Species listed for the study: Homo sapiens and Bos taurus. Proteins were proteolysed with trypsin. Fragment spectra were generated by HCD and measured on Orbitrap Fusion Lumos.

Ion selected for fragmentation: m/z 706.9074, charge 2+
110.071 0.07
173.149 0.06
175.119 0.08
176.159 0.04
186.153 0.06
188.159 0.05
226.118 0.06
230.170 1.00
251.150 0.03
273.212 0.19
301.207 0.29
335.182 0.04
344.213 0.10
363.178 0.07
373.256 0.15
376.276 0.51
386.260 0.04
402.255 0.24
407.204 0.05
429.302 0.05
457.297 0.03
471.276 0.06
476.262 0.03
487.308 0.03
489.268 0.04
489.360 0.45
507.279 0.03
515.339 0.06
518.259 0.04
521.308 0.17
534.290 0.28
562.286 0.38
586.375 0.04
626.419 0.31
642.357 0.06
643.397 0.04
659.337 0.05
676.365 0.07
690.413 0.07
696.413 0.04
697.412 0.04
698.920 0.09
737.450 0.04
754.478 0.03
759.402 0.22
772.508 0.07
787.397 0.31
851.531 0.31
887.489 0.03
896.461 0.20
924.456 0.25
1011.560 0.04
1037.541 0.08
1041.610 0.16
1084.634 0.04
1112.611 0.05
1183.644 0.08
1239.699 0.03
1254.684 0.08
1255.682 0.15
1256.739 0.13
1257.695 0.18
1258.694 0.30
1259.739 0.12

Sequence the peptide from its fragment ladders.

The uncharged mass of the precursor at m/z 706.9074 (2+) is 1411.800 Da.

The y-ion series, read from the C-terminus, with a start of 19.018 (water plus a proton):
y1 376.276: +357.258 = K(+229.16)
y2 489.360: +113.084 = L/I
y3 626.419: +137.059 = H
y4 754.478: +128.059 = Q
y5 851.531: +97.053 = P
y6 1011.560: +160.029 = C(+57.02)
y7 1112.611: +101.051 = T
From the final y ion to the full peptide (MH+): 300.20 = A with the terminal +229.16

b series, read from the N-terminus, beginning at a proton (1.007):
b1 301.207: +300.200 = A with the terminal +229.16
b2 402.255: +101.048 = T
b3 562.286: +160.031 = C(+57.02)
b4 659.337: +97.051 = P
b5 787.397: +128.060 = Q
b6 924.456: +137.059 = H
b7 1037.541: +113.085 = L/I
Spacing between the final b ion and MH+ minus water: 357.26 = K(+229.16)

We match the spectrum to (+229.16)-ATC(+57.02)PQHLK(+229.16), calculated mass 1411.801 Da. These steps cannot tell L from I.

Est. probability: 0.99
Assignments:
110.071 imm. H
226.118 int. PQ
230.170 cleaved tag
251.150 int. HL
273.212 a1
301.207 b1
363.178 int. PQH
376.276 y1
402.255 b2
476.262 int. PQHL
489.360 y2
534.290 a3
562.286 b3
626.419 y3
659.337 b4
737.450 y4-NH3
754.478 y4
759.402 a5
787.397 b5
851.531 y5
896.461 a6
924.456 b6
1011.560 y6
1037.541 b7
1112.611 y7